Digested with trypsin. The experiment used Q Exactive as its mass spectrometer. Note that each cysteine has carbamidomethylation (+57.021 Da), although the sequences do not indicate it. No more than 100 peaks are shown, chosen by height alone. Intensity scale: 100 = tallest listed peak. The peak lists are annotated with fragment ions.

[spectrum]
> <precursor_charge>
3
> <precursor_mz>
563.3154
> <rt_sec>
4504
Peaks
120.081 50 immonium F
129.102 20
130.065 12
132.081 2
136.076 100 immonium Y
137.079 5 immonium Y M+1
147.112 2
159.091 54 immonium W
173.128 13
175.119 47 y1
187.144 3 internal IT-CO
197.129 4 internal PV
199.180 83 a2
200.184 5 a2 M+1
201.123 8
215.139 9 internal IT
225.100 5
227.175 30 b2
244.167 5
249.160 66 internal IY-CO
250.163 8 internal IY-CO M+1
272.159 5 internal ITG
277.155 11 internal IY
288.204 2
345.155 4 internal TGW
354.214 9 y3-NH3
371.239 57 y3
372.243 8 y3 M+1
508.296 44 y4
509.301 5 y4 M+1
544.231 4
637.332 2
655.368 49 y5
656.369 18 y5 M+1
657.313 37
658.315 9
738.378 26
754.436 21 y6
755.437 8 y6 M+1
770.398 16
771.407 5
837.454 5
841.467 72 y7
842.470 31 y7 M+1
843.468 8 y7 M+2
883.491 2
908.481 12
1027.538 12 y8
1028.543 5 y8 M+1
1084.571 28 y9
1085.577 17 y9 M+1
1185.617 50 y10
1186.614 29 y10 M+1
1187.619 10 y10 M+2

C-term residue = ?
Residue: arginine (R).

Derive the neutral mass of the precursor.
First m/z − 1.00728, then × 3: 1686.924 Da.

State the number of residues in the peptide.
Length: 14 residues.

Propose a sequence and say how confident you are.
LIYITGWSVFHPVR (prob. 99%)

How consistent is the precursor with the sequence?
m/z (calc) = 563.3155; error = -0.1 ppm.